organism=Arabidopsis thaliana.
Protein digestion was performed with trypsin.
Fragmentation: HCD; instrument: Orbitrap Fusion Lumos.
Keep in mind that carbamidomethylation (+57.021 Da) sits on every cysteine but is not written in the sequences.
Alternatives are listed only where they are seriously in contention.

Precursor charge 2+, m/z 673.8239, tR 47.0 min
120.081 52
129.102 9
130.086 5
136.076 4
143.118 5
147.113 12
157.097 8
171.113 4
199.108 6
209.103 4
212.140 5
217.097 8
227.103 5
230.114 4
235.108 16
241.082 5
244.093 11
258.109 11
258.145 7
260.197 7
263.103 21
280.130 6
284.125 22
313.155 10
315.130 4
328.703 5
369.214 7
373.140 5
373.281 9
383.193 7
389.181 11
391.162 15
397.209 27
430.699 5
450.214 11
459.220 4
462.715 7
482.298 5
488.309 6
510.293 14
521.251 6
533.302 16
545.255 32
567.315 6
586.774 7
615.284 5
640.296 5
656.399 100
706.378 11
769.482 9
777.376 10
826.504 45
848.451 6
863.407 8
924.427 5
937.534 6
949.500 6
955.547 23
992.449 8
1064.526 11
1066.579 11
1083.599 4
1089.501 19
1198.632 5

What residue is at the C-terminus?
Phenylalanine [F].

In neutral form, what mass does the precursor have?
The expression (m/z − 1.00728) × 2 evaluates to 1345.633 Da.

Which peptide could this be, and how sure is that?
VGTPEENVAHFF
Confidence in the match: almost certain, 99%
Other candidates: none

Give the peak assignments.
120.081 = F immonium, 545.255 = y9++, 1089.501 = y9+, 450.214 = y3+, 313.155 = y2+, 129.102 = a2+, 992.449 = y8+, 863.407 = y7+, 157.097 = b2+, 258.145 = b3+, 586.774 = y10-H2O++, 521.251 = y4+, 615.284 = y11-H2O++, 640.296 = internal PEENVA

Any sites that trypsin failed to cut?
No site was missed.

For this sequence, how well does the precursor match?
Compared with the calculated m/z (673.8224), the error amounts to +2.2 ppm.

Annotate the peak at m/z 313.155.
m/z: 313.155 | Ion: y2+ | Description: the last 2 residues (FF), charge 1+

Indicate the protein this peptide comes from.
Uroporphyrinogen decarboxylase 2, chloroplastic (HEME2, O22886), residues 375 to 386; number of other genes with the same peptide: 2.